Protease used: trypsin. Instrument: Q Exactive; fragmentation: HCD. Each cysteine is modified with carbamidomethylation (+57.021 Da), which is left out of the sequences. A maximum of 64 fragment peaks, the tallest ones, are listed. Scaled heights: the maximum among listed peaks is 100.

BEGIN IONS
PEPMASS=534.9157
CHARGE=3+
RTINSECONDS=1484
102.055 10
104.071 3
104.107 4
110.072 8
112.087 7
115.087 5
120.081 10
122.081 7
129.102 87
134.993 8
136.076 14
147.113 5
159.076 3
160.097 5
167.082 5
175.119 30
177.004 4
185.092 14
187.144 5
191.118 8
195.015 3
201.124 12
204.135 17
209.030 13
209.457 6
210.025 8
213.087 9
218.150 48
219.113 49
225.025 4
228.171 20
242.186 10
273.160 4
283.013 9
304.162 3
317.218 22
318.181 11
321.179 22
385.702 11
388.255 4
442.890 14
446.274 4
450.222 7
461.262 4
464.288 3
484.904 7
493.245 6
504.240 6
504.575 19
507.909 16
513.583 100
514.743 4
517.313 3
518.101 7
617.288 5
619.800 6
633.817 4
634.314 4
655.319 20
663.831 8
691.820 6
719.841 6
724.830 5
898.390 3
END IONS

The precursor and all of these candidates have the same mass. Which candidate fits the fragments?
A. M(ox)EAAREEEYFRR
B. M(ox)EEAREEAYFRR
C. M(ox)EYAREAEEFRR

A

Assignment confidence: 99%
Ion assignments: 513.583 precursor-CH4SO+++ | 175.119 y1 | 321.179 y4++ | 655.319 y10-NH3++ | 136.076 imm. Y | 442.890 y10+++ | 385.702 y5++ | 120.081 imm. F | 102.055 imm. E | 213.087 b2-CH4SO | 663.831 y10++ | 112.087 imm. R-NH3 | 450.222 y6++ | 619.800 y9-NH3++ | 719.841 y11-NH3++ | 461.262 y3-NH3 | 514.743 y7++ | 898.390 b8-CH4SO